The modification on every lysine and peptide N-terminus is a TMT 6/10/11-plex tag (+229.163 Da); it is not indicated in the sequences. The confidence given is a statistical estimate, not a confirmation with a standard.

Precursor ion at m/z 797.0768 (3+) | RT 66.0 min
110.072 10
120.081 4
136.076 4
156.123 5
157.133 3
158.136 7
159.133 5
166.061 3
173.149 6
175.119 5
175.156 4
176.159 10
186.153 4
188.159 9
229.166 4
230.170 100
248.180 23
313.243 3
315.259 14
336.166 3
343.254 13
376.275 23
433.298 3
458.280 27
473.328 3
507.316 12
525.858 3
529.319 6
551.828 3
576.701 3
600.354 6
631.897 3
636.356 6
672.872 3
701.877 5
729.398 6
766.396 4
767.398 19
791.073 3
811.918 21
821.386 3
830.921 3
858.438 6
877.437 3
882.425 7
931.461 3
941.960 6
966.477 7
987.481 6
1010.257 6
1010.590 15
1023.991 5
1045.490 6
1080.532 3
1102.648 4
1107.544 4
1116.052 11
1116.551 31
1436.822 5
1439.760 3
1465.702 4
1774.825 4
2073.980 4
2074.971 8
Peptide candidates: {"IDAAEEEKYDMEMK": "firm, 99%"}
Molecular formula: C95[13C]12H172N19[15N]3O34S2
Precursor mass error: -3.2 ppm
Explained intensity: 58%
Bonds covered: 13 of 13
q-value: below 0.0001
Stretches of unproven order: none
Ion assignments:
mz,ion
136.076,imm. Y
230.170,intact tag
315.259,a1
343.254,b1
376.275,y1
458.280,b2
507.316,y2
529.319,b3
600.354,b4
636.356,y3
672.872,b8(2+)
701.877,y7(2+)
729.398,b5
766.396,y8(2+)
767.398,y4
791.073,p-H2O(3+)
811.918,b10(2+)
830.921,y9(2+)
858.438,b6
877.437,b11(2+)
882.425,y5
941.960,b12(2+)
966.477,y12(2+)
987.481,b7
1023.991,y13(2+)
1045.490,y6

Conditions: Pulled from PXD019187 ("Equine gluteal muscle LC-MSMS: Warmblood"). The biological source of the sample is Equus caballus. Conditions of this sample: strain: Warmblood; material: gluteus medius muscle; mixed groups: myofibrillar myopathy and control horses in one TMT10 set; extract: RIPA buffer protein extract, tryptic peptides. The peptides come from proteins digested with trypsin. Spectra were acquired on Q Exactive HF.